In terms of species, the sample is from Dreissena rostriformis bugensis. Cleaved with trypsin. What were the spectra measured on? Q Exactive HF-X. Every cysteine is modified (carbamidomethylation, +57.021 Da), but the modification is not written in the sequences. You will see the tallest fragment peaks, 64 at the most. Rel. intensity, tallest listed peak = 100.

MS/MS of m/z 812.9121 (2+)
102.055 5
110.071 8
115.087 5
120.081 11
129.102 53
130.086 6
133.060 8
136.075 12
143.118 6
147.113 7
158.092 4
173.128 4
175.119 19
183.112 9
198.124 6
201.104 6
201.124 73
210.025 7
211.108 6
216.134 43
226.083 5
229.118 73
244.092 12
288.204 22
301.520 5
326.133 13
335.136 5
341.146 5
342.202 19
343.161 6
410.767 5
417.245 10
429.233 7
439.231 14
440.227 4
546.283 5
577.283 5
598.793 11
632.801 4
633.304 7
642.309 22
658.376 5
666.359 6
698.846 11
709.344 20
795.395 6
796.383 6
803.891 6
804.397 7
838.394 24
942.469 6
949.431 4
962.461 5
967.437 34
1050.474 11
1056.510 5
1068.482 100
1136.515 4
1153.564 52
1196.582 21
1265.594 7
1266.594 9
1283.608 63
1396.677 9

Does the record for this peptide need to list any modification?
No modifications to list.

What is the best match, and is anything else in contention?
DLISKTEEYEELR, 90%

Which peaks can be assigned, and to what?
102.055: imm E
136.075: imm Y
158.092: y1-NH3
175.119: y1
198.124: int SK-H2O
201.124: a2
211.108: b2-H2O
216.134: int SK
229.118: b2
288.204: y2
342.202: b3
417.245: y3
429.233: b4
546.283: y4
598.793: y9++
633.304: y10-H2O++
642.309: y10++
658.376: b6
698.846: y11++
709.344: y5
804.397: p-NH3++
838.394: y6
949.431: y7-H2O
967.437: y7
1050.474: y8-H2O
1068.482: y8
1196.582: y9
1265.594: y10-H2O
1266.594: y10-NH3
1283.608: y10

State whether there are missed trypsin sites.
No cut occurred after K5, so the count is 1.